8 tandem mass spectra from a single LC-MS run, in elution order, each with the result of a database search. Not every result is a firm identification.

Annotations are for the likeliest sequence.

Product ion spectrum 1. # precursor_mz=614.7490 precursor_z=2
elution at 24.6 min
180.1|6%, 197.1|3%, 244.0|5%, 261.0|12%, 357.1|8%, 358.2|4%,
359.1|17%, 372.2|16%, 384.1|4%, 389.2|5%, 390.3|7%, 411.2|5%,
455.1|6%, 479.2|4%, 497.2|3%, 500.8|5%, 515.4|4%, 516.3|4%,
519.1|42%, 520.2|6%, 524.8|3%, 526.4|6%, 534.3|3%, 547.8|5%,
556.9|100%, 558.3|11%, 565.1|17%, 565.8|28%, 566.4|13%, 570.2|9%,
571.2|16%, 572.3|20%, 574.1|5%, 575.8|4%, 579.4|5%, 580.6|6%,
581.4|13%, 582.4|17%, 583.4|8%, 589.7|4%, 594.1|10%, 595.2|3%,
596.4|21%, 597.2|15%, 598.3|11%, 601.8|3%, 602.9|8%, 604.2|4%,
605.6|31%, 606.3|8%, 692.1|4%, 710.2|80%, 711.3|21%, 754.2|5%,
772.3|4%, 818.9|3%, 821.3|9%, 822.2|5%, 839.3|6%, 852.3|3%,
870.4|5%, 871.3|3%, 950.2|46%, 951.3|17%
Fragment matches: 359.1 -> y3 +PSR, 710.2 -> y6 +PSS[Phospho], 839.3 -> y7 +E, 558.3 -> y9++ +M[Oxidation]E, 261.0 -> b2 +LM[Oxidation], 519.1 -> b4 +EE, 515.4 -> y5-H3PO4, 692.1 -> y6-H2O, 372.2 -> b3-H2O, 772.3 -> b7-H3PO4, 852.3 -> b7-H2O, 565.8 -> prec-H3PO4++, 605.6 -> prec-H2O++, 520.2 -> b4 iso1, 711.3 -> y6 iso1
Potential peptides: {"LM[Oxidation]EEPSS[Phospho]PSR": "leaning, 80%", "LM[Oxidation]EEPS[Phospho]SPSR": "doubtful, 15%"}

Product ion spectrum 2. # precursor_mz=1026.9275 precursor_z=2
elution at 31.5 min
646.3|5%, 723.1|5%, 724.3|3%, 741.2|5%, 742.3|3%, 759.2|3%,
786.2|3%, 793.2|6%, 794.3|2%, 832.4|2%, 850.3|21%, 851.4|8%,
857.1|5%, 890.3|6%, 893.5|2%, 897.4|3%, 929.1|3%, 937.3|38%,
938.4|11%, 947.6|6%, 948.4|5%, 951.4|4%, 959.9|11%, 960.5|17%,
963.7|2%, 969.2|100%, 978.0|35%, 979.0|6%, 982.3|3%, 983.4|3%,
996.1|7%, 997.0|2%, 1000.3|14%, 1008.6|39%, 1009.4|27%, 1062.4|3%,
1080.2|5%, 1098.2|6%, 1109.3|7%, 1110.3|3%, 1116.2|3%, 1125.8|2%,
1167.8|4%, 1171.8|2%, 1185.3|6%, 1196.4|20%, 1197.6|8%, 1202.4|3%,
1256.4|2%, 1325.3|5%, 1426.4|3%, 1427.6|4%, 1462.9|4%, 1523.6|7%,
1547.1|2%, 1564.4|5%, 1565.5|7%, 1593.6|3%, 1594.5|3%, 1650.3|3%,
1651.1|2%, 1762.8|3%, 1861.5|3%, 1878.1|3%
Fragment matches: 646.3 -> y5, 793.2 -> y6 +M[Oxidation], 850.3 -> y7 +G, 937.3 -> y8 +S, 1008.6 -> y9 +A, 1109.3 -> y10 +T, 1196.4 -> y11 +S, 1426.4 -> y13 +TE, 1593.6 -> y14 +S[Phospho], 897.4 -> y16++ +LS, 857.1 -> b8, 1116.2 -> b11 +STA, 759.2 -> b8-H3PO4, 1098.2 -> b11-H2O, 1185.3 -> b12-H2O, 978.0 -> prec-H3PO4++, 794.3 -> y6 iso1, 851.4 -> y7 iso1, 938.4 -> y8 iso1, 1009.4 -> y9 iso1, 1110.3 -> y10 iso1, 1197.6 -> y11 iso1, 1594.5 -> y14 iso1
Potential peptides: {"SATLSS[Phospho]TESTASGM[Oxidation]QDEVR": "tentative, 60%", "SATLS[Phospho]STESTASGM[Oxidation]QDEVR": "doubtful, 25%", "SATLSST[Phospho]ESTASGM[Oxidation]QDEVR": "doubtful, 10%"}

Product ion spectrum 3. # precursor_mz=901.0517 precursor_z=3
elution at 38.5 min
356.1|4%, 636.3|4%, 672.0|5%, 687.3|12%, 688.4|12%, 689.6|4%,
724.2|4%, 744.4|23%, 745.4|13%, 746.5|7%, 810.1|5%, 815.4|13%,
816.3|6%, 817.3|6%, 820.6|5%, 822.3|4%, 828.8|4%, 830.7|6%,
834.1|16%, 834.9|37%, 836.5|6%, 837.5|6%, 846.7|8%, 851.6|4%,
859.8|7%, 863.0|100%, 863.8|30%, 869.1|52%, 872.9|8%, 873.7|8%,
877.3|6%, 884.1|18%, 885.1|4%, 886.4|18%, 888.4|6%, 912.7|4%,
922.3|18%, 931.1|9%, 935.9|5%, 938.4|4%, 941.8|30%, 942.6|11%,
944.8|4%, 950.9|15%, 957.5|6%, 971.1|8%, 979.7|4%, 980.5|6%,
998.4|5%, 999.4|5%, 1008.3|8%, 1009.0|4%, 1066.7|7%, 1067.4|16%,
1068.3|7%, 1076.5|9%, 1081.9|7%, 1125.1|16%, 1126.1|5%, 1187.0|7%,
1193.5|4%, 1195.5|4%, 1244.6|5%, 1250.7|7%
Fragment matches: 687.3 -> y7, 744.4 -> y8 +G, 815.4 -> y9 +A, 886.4 -> y10 +A, 957.5 -> y11 +A, 872.9 -> b16++, 356.1 -> b4-H3PO4, 938.4 -> b9-NH3, 863.8 -> b16-H2O++, 745.4 -> y8 iso1, 816.3 -> y9 iso1
Potential peptides: {"S[Phospho]QSASSIDVSTHAPS[Phospho]EAAAGPGSELGK": "doubtful, 15%", "S[Phospho]QSASSIDVS[Phospho]THAPSEAAAGPGSELGK": "doubtful, 10%", "S[Phospho]QSASSIDVST[Phospho]HAPSEAAAGPGSELGK": "doubtful, 10%", "S[Phospho]QSASS[Phospho]IDVSTHAPSEAAAGPGSELGK": "doubtful, 10%", "other": "tentative, 55%"}

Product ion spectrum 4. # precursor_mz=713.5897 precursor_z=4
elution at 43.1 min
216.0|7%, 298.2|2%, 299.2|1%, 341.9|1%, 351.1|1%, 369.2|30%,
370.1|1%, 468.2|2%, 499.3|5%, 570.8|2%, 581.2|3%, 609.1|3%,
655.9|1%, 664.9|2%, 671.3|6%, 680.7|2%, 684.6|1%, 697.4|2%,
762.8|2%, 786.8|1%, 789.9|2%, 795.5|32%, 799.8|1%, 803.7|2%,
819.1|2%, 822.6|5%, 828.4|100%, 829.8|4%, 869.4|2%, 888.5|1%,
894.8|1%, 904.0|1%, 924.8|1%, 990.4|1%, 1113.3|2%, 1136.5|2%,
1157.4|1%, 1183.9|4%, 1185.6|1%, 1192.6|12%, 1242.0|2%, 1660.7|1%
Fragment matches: 369.2 -> y3 +PPR, 468.2 -> y4 +V, 581.2 -> y5 +I, 1192.6 -> b24++, 370.1 -> y3 iso1
Potential peptides: {"AVSS[Phospho]PPTS[Phospho]PRPGSAATISSSASNIVPPR": "doubtful, 25%", "AVS[Phospho]S[Phospho]PPTSPRPGSAATISSSASNIVPPR": "doubtful, 10%", "AVSS[Phospho]PPTSPRPGS[Phospho]AATISSSASNIVPPR": "doubtful, 5%", "AVS[Phospho]SPPTS[Phospho]PRPGSAATISSSASNIVPPR": "doubtful, 5%", "other": "tentative, 55%"}

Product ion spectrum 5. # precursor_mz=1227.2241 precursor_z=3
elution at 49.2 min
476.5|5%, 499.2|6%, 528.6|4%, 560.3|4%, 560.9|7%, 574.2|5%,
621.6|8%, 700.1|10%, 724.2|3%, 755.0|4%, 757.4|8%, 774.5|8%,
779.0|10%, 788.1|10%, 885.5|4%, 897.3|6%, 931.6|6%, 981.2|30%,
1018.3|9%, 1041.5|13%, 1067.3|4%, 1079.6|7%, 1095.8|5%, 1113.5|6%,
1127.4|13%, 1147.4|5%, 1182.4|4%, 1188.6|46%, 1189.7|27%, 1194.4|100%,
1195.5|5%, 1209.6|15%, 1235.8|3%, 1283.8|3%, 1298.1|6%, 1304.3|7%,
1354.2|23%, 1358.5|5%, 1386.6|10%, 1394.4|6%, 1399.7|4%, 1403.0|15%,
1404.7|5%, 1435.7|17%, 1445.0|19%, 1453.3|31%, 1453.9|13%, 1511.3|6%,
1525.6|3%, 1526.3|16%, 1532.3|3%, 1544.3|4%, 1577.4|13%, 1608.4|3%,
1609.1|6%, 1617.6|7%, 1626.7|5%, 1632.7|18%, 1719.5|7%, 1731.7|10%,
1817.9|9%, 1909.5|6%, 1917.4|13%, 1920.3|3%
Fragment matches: 499.2 -> y5, 1113.5 -> y11, 1298.1 -> y23++, 1453.3 -> y26++ +TPL, 774.5 -> b7, 1731.7 -> b31++, 779.0 -> y15-H3PO4++, 1354.2 -> y25-H3PO4++, 1404.7 -> y26-H3PO4++, 1511.3 -> y28-H3PO4++, 1608.4 -> y29-H2O++, 757.4 -> b7-NH3, 1188.6 -> y32-H2O+++ or y32-NH3+++, 1445.0 -> y26-H2O++ or y26-NH3++
Potential peptides: {"VAEFNNVTPLSEEEVTS[Phospho]VKDMS[Phospho]PSAETEAPLAK": "doubtful, 25%", "VAEFNNVTPLS[Phospho]EEEVTSVKDMS[Phospho]PSAETEAPLAK": "doubtful, 25%", "VAEFNNVTPLSEEEVT[Phospho]SVKDMS[Phospho]PSAETEAPLAK": "doubtful, 15%", "other": "doubtful, 35%"}

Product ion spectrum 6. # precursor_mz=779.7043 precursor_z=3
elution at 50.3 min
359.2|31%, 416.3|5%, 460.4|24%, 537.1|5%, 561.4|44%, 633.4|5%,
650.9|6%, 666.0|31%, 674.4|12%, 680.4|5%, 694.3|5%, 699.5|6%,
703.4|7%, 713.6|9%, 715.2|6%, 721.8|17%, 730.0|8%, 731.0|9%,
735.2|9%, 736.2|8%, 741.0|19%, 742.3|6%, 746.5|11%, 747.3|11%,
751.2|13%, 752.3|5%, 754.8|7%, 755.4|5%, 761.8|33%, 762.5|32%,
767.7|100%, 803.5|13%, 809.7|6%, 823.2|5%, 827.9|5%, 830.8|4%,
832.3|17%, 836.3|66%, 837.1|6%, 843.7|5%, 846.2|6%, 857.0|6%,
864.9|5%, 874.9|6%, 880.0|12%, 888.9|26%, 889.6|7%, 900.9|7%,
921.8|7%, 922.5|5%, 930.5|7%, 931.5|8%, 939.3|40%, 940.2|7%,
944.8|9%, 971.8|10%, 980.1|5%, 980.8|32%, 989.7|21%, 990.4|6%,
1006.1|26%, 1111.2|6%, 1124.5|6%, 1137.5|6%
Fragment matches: 359.2 -> y3 +PSR, 460.4 -> y4 +T, 561.4 -> y5 +T, 674.4 -> y6 +I, 803.5 -> y7 +E, 650.9 -> y11++, 694.3 -> y12++ +S, 751.2 -> y13++ +N, 836.3 -> y15++ +LG, 900.9 -> y16++ +E, 1006.1 -> y18++ +PL, 1124.5 -> b11, 767.7 -> b14++ +S[Phospho]QD, 832.3 -> b15++ +E, 888.9 -> b16++ +I, 939.3 -> b17++ +T, 731.0 -> y14-H3PO4++, 762.5 -> b7-NH3, 880.0 -> b16-H2O++, 989.7 -> b19-H3PO4++, 747.3 -> prec-H3PO4+++
Potential peptides: {"LVNPLELGNSSS[Phospho]QDEITTPSR": "leaning, 65%", "LVNPLELGNSS[Phospho]SQDEITTPSR": "doubtful, 20%", "LVNPLELGNS[Phospho]SSQDEITTPSR": "doubtful, 15%"}

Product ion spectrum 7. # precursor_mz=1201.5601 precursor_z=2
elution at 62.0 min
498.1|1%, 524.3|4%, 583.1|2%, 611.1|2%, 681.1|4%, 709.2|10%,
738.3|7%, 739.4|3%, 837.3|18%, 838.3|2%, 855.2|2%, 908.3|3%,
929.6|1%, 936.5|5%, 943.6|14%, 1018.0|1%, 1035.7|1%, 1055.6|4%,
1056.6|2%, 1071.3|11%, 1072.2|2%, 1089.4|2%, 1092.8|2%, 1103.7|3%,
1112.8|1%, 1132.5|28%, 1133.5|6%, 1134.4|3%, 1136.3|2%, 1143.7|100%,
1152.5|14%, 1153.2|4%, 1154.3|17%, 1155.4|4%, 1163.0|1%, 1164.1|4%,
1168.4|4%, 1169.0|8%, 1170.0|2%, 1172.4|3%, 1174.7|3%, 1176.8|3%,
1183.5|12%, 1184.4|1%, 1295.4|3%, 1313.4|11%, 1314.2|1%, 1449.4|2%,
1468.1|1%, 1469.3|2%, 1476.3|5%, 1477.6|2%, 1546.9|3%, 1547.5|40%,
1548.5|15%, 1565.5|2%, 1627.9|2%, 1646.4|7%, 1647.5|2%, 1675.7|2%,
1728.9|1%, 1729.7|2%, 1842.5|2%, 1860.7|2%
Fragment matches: 524.3 -> y3 +WYR, 738.3 -> y5 +TL, 837.3 -> y6 +V, 936.5 -> y7 +V, 1132.5 -> y9 +PV, 1313.4 -> y10 +T[Phospho], 1547.5 -> y12 +AY, 1675.7 -> y13 +K, 943.6 -> y15++ +PL, 1055.6 -> y17++ +GS[Phospho], 855.2 -> b7, 1089.4 -> b9 +AY, 1565.5 -> b13, 709.2 -> b6-H2O, 908.3 -> b8-H2O, 1071.3 -> b9-H2O, 1172.4 -> b10-H3PO4, 1449.4 -> b12-NH3, 1646.4 -> b14-H2O, 1860.7 -> b16-H2O, 1152.5 -> prec-H3PO4++, 739.4 -> y5 iso1, 1072.2 -> b9-H2O iso1, 1133.5 -> y9 iso1
Potential peptides: {"EYGS[Phospho]PLKAYT[Phospho]PVVVTLWYR": "leaning, 70%", "EY[Phospho]GSPLKAYT[Phospho]PVVVTLWYR": "doubtful, 15%", "EYGS[Phospho]PLKAY[Phospho]TPVVVTLWYR": "doubtful, 10%"}

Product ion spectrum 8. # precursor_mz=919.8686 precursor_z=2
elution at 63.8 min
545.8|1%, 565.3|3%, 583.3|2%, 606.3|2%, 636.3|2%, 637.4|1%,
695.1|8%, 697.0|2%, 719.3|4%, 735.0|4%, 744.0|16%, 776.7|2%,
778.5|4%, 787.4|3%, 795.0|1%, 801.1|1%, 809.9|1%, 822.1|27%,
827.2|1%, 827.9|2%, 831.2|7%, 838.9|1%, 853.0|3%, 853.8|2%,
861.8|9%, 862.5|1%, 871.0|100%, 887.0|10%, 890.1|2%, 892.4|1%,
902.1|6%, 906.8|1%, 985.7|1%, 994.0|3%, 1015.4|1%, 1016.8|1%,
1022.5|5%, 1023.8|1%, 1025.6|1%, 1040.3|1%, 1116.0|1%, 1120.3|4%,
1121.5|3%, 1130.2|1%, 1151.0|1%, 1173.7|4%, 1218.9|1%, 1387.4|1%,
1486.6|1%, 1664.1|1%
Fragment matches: 565.3 -> y4, 636.3 -> y5 +A, 1120.3 -> y9, 744.0 -> y12++ +PRI, 719.3 -> b6, 1015.4 -> b8 +S[Phospho]E, 1022.5 -> y9-H3PO4, 778.5 -> y13-H3PO4++, 695.1 -> y12-H3PO4++ or y11++, 871.0 -> prec-H3PO4++, 1121.5 -> y9 iso1
Potential peptides: {"GQS[Phospho]PRIS[Phospho]ETSAMC[Carbamidomethyl]VR": "leaning, 65%", "GQS[Phospho]PRISETS[Phospho]AMC[Carbamidomethyl]VR": "doubtful, 20%", "GQS[Phospho]PRISET[Phospho]SAMC[Carbamidomethyl]VR": "doubtful, 15%"}

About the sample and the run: In terms of species, the sample is from Mus musculus. Sample conditions: run type: fraction series; material: testis; extract: phosphopeptides, SCX-IMAC enrichment; fraction: 4. Enzyme: trypsin. Instrument: LTQ Orbitrap, CID. Fragments were measured at unit resolution, so match them within 0.5 m/z.